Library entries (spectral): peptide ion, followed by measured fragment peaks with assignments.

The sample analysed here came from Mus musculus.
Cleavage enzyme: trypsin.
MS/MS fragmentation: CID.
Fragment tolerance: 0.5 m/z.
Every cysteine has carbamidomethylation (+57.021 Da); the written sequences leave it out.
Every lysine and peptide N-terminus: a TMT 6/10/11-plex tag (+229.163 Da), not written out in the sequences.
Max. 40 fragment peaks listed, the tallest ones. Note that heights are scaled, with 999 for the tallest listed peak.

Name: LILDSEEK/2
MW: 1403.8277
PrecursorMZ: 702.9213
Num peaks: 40
230.2 110
315.3 89
343.1 195 b1
376.2 139 y1
456.2 212 b2
495.2 999
505.2 118 y2
506.1 120
569.3 156 b3
619.2 148
624.4 199
667.6 143
674.2 90
682.3 209
684.3 775 b4
685.4 137 b4+i
688.2 376
689.2 96
690.8 91
693.7 254 prec-H2O²⁺
696.3 84
697.1 568
721.2 625 y4
722.1 78 y4+i
732.2 128
744.9 244
801.2 94
836.3 158 y5
881.7 92
900.4 150 b6
949.3 275 y6
966.8 79
976.5 76
1029.3 100
1062.4 271 y7
1118.4 368
1175.4 88
1247.4 99
1249.6 111
1250.7 81
Conf.: 99%

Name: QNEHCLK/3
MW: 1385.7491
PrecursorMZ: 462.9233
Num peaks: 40
230.2 80
246.1 54
325.3 221 y3²⁺
347.3 106
355.9 470
361.0 51
369.9 845 b4²⁺
376.2 522 y1
377.2 137 y1+i
378.4 185
393.9 340 y4²⁺
396.7 163
404.4 208
428.0 286
431.2 50
435.9 560
437.3 41
441.1 149
442.1 52
445.1 67
449.9 999 b5²⁺
451.6 88
454.3 112
457.3 713
472.2 66
489.2 682 y2
490.3 187 y2+i
492.5 68
506.5 259
515.4 56
597.2 74
601.1 378 b3
602.2 157 b3+i
615.4 185
616.8 140
649.2 531 y3
650.2 292 y3+i
651.4 56
738.1 184 b4
739.3 122
Conf.: 99%

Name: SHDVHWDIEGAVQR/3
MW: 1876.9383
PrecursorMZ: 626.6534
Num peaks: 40
237.1 35 y4²⁺
389.1 66
403.1 214 b5²⁺
473.2 37 y4
474.3 51
482.2 50
496.4 139 b6²⁺
503.6 39
505.1 44
530.2 149 y5
553.7 289 b7²⁺
568.3 44
569.1 621 b3
569.9 133 b3+i
584.8 81
591.4 98
593.2 87
594.3 71
596.3 94
600.7 465
601.6 50
605.6 413 y10²⁺
607.7 65
608.8 53
610.2 141 b8²⁺
614.8 39
620.6 150 prec-H2O³⁺
655.3 999 y11²⁺
659.1 157 y6
660.3 39
668.1 145 b4
674.7 163 b9²⁺
678.4 60
703.2 39 b10²⁺
738.9 49 b11²⁺
772.2 110 y7
852.3 39 b13²⁺
887.2 206 y8
888.3 43 y8+i
1073.5 275 y9
Conf.: 99%

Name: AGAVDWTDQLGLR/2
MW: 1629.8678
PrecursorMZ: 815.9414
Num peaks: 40
376.3 138
429.3 16
475.3 120
476.2 17
510.1 14
586.2 90 y5
604.3 37
608.5 58
643.3 113 b5
644.4 14 b5+i
647.4 91
705.3 37
713.0 31
751.1 52
780.6 115
782.4 15
783.9 246
785.2 286
789.6 999
791.0 34
794.9 31
800.6 36
801.9 16
805.4 15
806.3 60
807.2 29
845.3 49
851.2 52
888.5 156
894.3 392
918.1 16
927.4 490
930.0 15
970.6 120 y8-H2O
988.4 112 y8
1045.4 79 b8
1068.6 15
1103.5 20 y9
1215.6 13
1330.7 18
Conf.: 99%